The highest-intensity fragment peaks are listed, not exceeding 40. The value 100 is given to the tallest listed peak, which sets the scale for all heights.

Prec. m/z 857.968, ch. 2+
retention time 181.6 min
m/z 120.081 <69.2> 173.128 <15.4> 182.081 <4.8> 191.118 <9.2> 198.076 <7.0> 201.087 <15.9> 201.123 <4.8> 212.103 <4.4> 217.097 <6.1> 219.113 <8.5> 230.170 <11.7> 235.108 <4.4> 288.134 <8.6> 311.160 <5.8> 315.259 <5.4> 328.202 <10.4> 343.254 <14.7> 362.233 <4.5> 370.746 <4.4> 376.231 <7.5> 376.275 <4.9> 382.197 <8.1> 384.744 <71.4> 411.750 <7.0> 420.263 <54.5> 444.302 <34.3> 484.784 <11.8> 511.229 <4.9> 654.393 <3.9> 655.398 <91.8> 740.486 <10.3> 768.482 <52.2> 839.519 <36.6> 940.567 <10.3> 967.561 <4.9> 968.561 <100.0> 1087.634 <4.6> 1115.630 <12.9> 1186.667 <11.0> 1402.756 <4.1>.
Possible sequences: {"(tmt)-ITPNLAEFAFSLY": "99%"}
Calculated mass: 1713.9181 Da | Backbone bonds with an ion: 10 of 12 | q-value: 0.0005 | Species: Homo sapiens | Observed mass: 1713.921 Da | Residues whose order the peaks leave open: P3-N4, S11-L12
Peak labels:
m/z 182.081: y1
m/z 382.197: y3
m/z 343.254: b1
m/z 444.302: b2
m/z 655.398: b4
m/z 768.482: b5
m/z 839.519: b6
m/z 968.561: b7
m/z 1115.630: b8
m/z 1186.667: b9
m/z 1402.756: b11-18
m/z 315.259: a1
m/z 740.486: a5
m/z 940.567: a7
m/z 1087.634: a8
m/z 173.128: internal-SL-28
m/z 191.118: internal-FA-28
m/z 201.087: internal-AE
m/z 201.123: internal-SL
m/z 212.103: internal-PN
m/z 217.097: internal-FS-18
m/z 219.113: internal-FA
m/z 235.108: internal-FS
m/z 120.081: immonium F
m/z 230.170: whole tag

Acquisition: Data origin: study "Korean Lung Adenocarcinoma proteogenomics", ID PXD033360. The origin of the sample is Homo sapiens. Conditions of this sample: material: lung tissue; clinical group: never-smoker lung adenocarcinoma without EGFR or ALK alteration; extract: tryptic peptides, high-pH reversed-phase fraction, global proteome; fraction: 20. Protease for the digest: trypsin. MS/MS on Q Exactive, fragmentation by HCD.